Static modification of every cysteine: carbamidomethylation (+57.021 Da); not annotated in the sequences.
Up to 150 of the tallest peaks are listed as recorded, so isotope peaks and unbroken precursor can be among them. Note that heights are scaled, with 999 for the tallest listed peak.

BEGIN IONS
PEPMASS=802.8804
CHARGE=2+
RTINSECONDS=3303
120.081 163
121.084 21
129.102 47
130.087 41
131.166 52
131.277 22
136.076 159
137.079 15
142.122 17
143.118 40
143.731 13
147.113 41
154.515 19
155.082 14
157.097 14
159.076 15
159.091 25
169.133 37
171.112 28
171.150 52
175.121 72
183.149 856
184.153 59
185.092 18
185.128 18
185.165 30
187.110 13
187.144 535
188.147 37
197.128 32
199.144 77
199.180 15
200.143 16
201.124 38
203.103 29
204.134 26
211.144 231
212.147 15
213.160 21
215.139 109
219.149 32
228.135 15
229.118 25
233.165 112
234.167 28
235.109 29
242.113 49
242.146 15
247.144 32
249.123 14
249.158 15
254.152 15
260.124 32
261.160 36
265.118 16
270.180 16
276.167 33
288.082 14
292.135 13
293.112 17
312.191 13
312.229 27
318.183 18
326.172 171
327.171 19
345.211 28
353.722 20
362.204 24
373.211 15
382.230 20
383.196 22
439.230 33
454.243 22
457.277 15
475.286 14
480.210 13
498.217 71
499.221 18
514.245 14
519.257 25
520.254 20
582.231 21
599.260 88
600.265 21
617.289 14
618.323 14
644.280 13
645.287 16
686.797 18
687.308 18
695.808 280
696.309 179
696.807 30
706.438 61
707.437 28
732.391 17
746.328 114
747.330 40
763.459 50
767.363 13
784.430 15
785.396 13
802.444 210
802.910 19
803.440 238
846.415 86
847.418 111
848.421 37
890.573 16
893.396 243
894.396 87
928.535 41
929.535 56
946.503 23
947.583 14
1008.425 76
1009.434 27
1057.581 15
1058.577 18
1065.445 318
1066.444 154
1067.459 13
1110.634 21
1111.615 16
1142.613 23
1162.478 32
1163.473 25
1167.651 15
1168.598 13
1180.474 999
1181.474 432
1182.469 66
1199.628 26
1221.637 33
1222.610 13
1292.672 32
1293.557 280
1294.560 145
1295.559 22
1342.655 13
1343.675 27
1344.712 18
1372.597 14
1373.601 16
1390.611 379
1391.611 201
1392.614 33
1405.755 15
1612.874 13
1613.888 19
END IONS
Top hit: TIPIDGDFFCYTR (confidence 0.99)
Mods: only the fixed ones; Elemental formula: C73H105N17O22S; Calculated monoisotopic mass: 1603.7341 Da; Explained intensity: 70%; Cleavages seen: 11 of 12; Residues whose order the peaks leave open: T1-I2
Identified fragments:
m/z 120.081: immonium F
m/z 121.084: immonium F iso1
m/z 136.076: immonium Y
m/z 137.079: immonium Y iso1
m/z 175.121: y1
m/z 183.149: internal IP-CO
m/z 184.153: internal IP-CO iso1
m/z 187.144: a2
m/z 188.147: a2 iso1
m/z 197.128: b2-H2O
m/z 201.124: internal ID-CO
m/z 211.144: internal IP
m/z 212.147: internal IP iso1
m/z 215.139: b2
m/z 229.118: internal ID
m/z 265.118: internal YT
m/z 276.167: y2
m/z 288.082: internal DGD
m/z 312.191: b3
m/z 326.172: internal PID
m/z 439.230: y3
m/z 498.217: internal PIDGD
m/z 499.221: internal PIDGD iso1
m/z 582.231: y4-NH3
m/z 599.260: y4
m/z 600.265: y4 iso1
m/z 645.287: internal PIDGDF
m/z 686.797: y11-H2O^2
m/z 695.808: y11^2
m/z 696.309: y11^2 iso1
m/z 696.807: y11^2 iso2
m/z 746.328: y5
m/z 747.330: y5 iso1
m/z 893.396: y6
m/z 894.396: y6 iso1
m/z 1008.425: y7
m/z 1009.434: y7 iso1
m/z 1065.445: y8
m/z 1066.444: y8 iso1
m/z 1180.474: y9
m/z 1181.474: y9 iso1
m/z 1182.469: y9 iso2
m/z 1293.557: y10
m/z 1294.560: y10 iso1
m/z 1295.559: y10 iso2
m/z 1372.597: y11-H2O
m/z 1373.601: y11-H2O iso1
m/z 1390.611: y11
m/z 1391.611: y11 iso1
m/z 1392.614: y11 iso2

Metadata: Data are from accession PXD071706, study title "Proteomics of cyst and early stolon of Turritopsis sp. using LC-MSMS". Recorded for this sample: organism: Turritopsis sp; material: early stolon; treatment: mechanical injury. Protein cleavage by trypsin. The peptide ions were fragmented by HCD; the mass spectrometer was LTQ Orbitrap.